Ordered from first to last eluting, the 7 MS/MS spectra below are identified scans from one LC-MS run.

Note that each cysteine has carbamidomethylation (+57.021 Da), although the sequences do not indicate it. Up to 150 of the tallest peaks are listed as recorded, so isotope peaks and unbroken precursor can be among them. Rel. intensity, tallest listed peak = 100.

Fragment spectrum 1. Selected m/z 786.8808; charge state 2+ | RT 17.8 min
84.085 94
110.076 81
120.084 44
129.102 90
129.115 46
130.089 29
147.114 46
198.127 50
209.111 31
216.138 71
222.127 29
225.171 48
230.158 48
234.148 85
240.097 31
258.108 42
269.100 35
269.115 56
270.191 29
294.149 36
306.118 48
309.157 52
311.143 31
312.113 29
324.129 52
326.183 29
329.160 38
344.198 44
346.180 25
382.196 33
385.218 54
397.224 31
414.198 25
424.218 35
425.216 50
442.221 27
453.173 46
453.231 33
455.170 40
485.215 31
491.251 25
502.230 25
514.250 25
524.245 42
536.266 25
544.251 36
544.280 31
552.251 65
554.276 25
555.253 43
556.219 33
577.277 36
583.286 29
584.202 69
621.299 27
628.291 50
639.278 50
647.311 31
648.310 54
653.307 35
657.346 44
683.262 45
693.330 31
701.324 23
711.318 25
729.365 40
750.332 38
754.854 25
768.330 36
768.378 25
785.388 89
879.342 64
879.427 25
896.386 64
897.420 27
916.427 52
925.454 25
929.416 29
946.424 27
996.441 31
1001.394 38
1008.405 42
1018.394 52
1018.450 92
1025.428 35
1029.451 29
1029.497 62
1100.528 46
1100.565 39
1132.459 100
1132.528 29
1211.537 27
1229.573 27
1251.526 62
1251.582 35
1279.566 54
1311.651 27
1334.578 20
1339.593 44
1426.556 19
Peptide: SKQEALMHADEVSK (prob. 99%)
Explained peaks: 129.102 y1-H2O, 234.148 y2, 216.138 b2, 1029.497 y9, 648.310 y6, 916.427 y8, 198.127 b2-H2O, 147.114 y1, 1100.528 y10, 344.198 b3, 657.346 b6, 577.277 y5, 544.280 b5, 326.183 b3-H2O, 1229.573 y11, 925.454 b8

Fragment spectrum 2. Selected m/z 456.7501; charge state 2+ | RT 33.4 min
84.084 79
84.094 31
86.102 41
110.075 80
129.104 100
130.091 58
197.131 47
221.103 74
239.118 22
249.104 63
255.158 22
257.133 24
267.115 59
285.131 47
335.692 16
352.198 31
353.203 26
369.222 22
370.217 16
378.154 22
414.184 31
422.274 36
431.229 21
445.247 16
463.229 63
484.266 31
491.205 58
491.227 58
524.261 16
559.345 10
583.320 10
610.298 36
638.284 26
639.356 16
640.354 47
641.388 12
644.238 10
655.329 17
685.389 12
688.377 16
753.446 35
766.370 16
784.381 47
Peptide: [-17.0265]-QLEHFKK (prob. 90%)
Protein's organism: Helicobacter pylori
Explained peaks: 463.229 a4, 491.227 b4, 197.131 a2, 422.274 y3, 610.298 a5, 638.284 b5, 335.692 y5-H2O 2+, 688.377 y5, 559.345 y4

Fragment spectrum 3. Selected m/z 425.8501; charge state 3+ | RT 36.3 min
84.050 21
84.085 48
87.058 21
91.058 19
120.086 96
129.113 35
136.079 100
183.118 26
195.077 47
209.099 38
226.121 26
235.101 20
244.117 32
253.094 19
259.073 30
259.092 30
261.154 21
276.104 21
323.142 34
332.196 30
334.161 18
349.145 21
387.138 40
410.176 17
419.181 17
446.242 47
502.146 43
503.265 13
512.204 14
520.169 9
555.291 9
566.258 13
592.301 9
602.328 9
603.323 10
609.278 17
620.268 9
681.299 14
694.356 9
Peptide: EM[+15.9949]QDFYNANK (prob. 90%)
Protein's organism: Helicobacter pylori
Explained peaks: 446.242 y4, 387.138 b3-H2O, 259.073 b2-H2O, 332.196 y3, 261.154 y2, 520.169 b4

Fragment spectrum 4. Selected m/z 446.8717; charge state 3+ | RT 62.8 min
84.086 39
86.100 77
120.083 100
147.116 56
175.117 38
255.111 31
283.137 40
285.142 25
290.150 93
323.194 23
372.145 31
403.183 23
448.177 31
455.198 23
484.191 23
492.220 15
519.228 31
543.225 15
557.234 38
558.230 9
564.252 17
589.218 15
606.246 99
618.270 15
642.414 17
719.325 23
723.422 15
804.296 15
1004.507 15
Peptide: AQGDFTINSDDR (prob. 99%)
Explained peaks: 120.083 Imm-F, 606.246 y5, 290.150 y2, 175.117 y1, 372.145 b4, 519.228 b5, 448.177 QGDF internal, 719.325 y6, 589.218 y5-NH3

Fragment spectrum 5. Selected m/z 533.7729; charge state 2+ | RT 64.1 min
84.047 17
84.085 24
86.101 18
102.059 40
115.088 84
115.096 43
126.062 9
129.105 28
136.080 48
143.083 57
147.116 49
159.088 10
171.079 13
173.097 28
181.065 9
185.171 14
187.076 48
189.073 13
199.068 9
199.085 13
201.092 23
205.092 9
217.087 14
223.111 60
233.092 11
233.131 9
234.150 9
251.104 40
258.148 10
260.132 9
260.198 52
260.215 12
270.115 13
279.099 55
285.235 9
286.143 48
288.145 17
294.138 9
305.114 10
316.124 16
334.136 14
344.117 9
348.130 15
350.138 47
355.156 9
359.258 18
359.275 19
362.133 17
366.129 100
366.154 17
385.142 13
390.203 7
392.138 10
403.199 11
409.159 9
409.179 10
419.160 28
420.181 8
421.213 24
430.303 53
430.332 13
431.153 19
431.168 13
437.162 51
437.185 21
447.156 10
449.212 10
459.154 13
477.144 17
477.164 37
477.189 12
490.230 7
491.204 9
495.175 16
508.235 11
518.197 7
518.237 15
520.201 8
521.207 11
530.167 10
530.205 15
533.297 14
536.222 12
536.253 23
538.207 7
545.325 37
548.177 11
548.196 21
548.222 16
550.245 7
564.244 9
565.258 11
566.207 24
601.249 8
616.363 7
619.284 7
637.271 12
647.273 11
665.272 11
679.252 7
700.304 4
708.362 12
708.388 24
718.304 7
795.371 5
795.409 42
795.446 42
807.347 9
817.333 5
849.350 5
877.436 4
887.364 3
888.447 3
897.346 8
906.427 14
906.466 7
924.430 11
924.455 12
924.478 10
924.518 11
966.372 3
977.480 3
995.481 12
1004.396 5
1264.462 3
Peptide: AAESYDAVIK (prob. 99%)
Protein's organism: Helicobacter pylori
Explained peaks: 366.129 SYD internal, 115.088 a2, 143.083 b2, 430.303 y4, 260.198 y2, 147.116 y1, 795.409 y7, 545.325 y5, 708.388 y6, 359.258 y3, 495.175 ESYD internal, 924.478 y8, 807.347 b8, 906.466 y8-H2O, 977.480 y9-H2O

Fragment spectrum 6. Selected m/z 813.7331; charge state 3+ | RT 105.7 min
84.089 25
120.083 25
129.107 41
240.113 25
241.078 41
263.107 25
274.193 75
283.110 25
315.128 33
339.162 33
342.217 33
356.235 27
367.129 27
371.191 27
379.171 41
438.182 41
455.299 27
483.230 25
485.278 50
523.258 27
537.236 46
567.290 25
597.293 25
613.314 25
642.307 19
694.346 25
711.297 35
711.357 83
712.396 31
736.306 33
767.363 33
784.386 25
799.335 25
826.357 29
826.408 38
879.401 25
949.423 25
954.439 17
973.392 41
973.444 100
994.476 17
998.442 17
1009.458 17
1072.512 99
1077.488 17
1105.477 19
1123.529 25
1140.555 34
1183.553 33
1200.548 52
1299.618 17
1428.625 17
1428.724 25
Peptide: GGKIEQVNGQEVQVFDNGHEVR (prob. 90%)
Explained peaks: 973.444 y8, 1072.512 y9, 711.357 y6, 274.193 y2, 485.278 b5, 1140.555 b11, 315.128 GQE internal, 1183.553 y10-NH3, 712.396 b7, 356.235 b4, 371.191 IEQ internal, 523.258 y4-NH3, 120.083 Imm-F, 1123.529 b11-NH3, 994.476 b10-NH3

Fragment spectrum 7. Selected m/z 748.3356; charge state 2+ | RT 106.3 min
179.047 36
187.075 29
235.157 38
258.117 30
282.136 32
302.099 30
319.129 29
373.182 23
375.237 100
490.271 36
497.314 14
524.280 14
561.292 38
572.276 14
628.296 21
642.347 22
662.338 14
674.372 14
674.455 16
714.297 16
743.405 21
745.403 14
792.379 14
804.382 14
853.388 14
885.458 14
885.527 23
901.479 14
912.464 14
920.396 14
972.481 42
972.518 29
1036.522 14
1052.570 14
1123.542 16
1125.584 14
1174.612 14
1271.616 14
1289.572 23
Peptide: AADDSSGM[+15.9949]AIADSLR (prob. 90%)
Protein's organism: Helicobacter pylori
Explained peaks: 375.237 y3, 561.292 y5, 490.271 y4, 302.099 ADD internal, 972.518 y10-CH4SO, 1123.542 y11, 674.372 y6, 1036.522 y10

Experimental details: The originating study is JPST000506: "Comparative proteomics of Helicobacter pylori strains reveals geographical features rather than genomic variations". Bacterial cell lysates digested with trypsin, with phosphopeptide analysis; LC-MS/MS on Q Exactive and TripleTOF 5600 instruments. Experimental condition: organism: Helicobacter pylori. Digest: trypsin.